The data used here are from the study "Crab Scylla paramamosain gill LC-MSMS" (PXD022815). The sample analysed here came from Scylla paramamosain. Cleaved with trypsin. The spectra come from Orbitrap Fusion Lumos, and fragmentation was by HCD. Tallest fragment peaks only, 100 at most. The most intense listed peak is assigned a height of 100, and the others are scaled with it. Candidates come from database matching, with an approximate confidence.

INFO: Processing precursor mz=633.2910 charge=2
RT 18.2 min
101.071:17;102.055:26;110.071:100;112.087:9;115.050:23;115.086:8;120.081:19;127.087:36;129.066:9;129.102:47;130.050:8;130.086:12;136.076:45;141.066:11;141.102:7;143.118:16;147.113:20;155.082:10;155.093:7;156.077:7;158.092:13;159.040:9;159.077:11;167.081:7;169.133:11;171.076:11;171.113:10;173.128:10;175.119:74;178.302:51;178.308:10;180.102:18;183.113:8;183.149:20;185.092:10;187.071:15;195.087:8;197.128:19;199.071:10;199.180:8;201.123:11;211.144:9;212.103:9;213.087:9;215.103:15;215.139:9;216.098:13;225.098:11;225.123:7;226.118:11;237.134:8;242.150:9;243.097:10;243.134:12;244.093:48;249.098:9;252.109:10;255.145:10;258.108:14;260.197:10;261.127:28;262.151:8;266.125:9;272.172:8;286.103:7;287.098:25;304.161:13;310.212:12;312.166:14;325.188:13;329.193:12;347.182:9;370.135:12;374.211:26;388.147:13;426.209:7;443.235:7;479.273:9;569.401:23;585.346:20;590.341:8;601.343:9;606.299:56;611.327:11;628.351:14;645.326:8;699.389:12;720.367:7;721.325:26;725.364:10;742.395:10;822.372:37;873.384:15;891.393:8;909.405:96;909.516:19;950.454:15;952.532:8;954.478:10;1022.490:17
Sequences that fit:
- GGELSTDYNGPR (confidence 0.99)
Mods: none | Bond coverage: 10 of 11 | Observed mass: 1264.567 Da
Peak labels: 102.055 is Imm-E, 112.087 is Imm-R-NH3, 115.050 is b2, 136.076 is Imm-Y, 158.092 is y1-NH3, 175.119 is y1, 216.098 is a3, 244.093 is b3, 255.145 is y2-NH3, 272.172 is y2, 312.166 is y3-NH3, 329.193 is y3, 426.209 is y4-NH3, 443.235 is y4, 606.299 is y5, 721.325 is y6, 822.372 is y7, 891.393 is y8-H2O, 909.405 is y8, 1022.490 is y9